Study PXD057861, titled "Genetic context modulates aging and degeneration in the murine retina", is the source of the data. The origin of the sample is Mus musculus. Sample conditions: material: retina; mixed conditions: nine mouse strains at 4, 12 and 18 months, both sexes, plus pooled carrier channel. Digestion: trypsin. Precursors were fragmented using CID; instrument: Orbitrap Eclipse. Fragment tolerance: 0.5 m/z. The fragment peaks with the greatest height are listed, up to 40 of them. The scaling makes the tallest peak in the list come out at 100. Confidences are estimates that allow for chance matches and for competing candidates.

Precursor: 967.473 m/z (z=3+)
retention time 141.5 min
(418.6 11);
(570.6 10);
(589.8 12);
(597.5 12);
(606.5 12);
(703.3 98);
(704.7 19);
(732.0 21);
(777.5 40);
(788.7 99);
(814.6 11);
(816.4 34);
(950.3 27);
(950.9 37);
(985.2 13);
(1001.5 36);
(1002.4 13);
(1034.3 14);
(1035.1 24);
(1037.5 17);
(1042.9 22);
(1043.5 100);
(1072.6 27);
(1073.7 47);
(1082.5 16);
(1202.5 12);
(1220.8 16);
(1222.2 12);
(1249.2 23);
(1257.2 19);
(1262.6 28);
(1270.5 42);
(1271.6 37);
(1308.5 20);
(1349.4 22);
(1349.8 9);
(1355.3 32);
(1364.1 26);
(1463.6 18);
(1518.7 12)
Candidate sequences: {"(tmtpro)-IYDDDFFQNLD(-h2o)GVANALDNIDAR": "less likely, 35%"}
Assigned peaks: y6 (703.3), y7 (816.4), y9 (1001.5), y10 (1072.6), b6 (1073.7), b9^2+ (732.0), b10^2+ (788.7), b14^2+ (950.9), b16^2+ (1043.5), b20^2+ (1270.5), b22^2+ (1364.1), b7-18 (1202.5), y9 iso1 (1002.4)